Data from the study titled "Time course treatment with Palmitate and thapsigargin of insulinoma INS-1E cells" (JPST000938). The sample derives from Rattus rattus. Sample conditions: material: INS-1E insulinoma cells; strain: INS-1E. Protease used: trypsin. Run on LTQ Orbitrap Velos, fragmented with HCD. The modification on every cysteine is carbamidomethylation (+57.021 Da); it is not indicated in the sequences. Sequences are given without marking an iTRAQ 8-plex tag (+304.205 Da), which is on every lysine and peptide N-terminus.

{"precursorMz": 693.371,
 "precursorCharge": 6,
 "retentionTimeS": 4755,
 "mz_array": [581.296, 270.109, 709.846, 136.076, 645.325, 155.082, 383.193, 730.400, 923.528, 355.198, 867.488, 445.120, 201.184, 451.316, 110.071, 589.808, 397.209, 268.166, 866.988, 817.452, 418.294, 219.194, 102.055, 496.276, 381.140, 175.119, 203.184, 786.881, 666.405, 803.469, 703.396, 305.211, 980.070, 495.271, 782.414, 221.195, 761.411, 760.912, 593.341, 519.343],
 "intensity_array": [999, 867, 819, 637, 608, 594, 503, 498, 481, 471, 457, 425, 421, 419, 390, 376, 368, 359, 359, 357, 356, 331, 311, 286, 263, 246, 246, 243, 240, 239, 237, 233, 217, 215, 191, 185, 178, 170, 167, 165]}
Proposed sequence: ITFHGEGDQEPGLEPGDIIIVLDQKDHAVFTR (very strong)
Calculated monoisotopic mass: 4154.1898 Da
Bond coverage: 17 of 31
Peak assignments: {"102.06": "imm E", "110.07": "imm H", "155.08": "internal PG", "175.12": "y1", "268.17": "internal PGL", "270.11": "internal PGD", "305.21": "whole tag", "383.19": "internal PGDI", "397.21": "internal EPGL", "418.29": "b1", "495.27": "b6^2", "496.28": "internal PGDII", "519.34": "b2", "581.30": "b8^2", "593.34": "y5", "645.33": "b9^2", "703.40": "y9^2", "709.85": "b10^2", "730.40": "y6", "760.91": "y10^2", "761.41": "y10^2 isotope", "786.88": "b12^2", "803.47": "b4", "817.45": "y11^2", "866.99": "y12^2", "867.49": "y12^2 isotope", "923.53": "y13^2", "980.07": "y14^2"}